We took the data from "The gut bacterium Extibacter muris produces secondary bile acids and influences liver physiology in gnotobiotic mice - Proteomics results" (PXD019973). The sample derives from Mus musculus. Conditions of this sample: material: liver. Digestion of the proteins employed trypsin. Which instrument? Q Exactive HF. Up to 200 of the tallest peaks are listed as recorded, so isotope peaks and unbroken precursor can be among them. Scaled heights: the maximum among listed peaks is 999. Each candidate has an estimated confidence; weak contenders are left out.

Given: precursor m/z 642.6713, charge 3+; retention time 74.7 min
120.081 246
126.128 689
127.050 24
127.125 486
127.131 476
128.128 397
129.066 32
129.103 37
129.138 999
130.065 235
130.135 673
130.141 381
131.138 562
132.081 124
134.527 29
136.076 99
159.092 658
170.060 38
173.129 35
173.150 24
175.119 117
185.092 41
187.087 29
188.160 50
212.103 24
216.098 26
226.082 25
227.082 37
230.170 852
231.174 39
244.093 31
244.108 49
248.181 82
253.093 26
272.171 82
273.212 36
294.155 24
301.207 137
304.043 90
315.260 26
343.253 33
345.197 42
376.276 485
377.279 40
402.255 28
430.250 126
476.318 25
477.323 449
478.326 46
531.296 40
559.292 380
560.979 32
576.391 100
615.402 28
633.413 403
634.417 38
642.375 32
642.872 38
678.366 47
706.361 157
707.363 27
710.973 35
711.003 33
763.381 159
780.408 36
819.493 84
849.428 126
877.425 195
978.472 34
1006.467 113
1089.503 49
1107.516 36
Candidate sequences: {"[TMT6plex]-AEEFGNETWGVTK[TMT6plex]": 0.99}
Modified residues: a TMT 6/10/11-plex tag on the N-terminus and a TMT 6/10/11-plex tag on K13
Formula: C81[13C]8H134N18[15N]2O27
Precursor error: -0.8 ppm
Intensity explained: 86%
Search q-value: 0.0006
Species: Mus musculus
Precursor neutral mass: 1924.992 Da
Annotated peaks: 120.08 F immonium, 126.13 reporter, 127.13 reporter, 127.13 reporter, 128.13 reporter, 129.14 reporter, 130.14 reporter, 130.14 reporter, 131.14 reporter, 159.09 W immonium, 216.10 internal NE-CO, 226.08 internal NE-H2O, 230.17 intact tag, 231.17 intact tag 13C, 244.09 internal NE, 244.11 internal WG, 273.21 a1, 301.21 b1, 376.28 y1, 377.28 y1 13C, 402.26 a2, 430.25 b2, 477.32 y2, 478.33 y2 13C, 531.30 a3, 559.29 b3, 576.39 y3, 615.40 y4-H2O, 633.41 y4, 634.42 y4 13C, 678.37 a4, 706.36 b4, 707.36 b4 13C, 763.38 b5, 819.49 y5, 849.43 a6, 877.43 b6, 978.47 a7, 1006.47 b7, 1089.50 b8-H2O, 1107.52 b8